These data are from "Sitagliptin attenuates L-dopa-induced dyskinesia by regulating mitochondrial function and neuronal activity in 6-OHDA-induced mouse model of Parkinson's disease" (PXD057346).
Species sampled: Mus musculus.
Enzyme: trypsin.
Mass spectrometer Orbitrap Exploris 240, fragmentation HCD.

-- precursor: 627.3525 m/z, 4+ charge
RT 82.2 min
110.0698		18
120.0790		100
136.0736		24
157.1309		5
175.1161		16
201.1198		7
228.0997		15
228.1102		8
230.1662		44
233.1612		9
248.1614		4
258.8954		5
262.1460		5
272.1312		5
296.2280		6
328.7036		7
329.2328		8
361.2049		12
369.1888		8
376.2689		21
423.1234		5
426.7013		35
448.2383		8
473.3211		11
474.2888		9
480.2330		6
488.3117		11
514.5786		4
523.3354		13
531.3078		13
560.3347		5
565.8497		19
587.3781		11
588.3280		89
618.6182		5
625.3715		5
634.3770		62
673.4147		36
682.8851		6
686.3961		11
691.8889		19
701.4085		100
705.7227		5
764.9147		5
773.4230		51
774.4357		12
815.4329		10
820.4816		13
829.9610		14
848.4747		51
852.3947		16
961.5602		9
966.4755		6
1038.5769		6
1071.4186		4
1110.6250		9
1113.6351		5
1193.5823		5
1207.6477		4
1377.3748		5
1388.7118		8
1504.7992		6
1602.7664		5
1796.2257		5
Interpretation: (tmt)-MIGGLFIYN(deam)HK(tmt)GEVLISR
Confidence: secure
Runners-up: none close
Chemical formula: C110[13C]8H190N26[15N]2O29S
Bond coverage: 14 of 17
Organism: Mus musculus
Precursor neutral mass: 2505.381 Da
Order not fixed by the main ion series: K11-E13
Annotated peaks:
175.12,y1
262.15,y2
488.31,y4
587.38,y5
565.85,y8 2+
634.38,y9 2+
691.89,y10 2+
773.42,y11 2+
829.96,y12 2+
361.20,b1
474.29,b2
531.31,b3
588.33,b4
701.41,b5
848.47,b6
961.56,b7
625.37,y9-H2O 2+
682.89,y10-H2O 2+
764.91,y11-NH3 2+
560.33,a4
673.41,a5
820.48,a6
201.12,internal-IS
110.07,imm H
120.08,imm F
136.07,imm Y
230.17,whole tag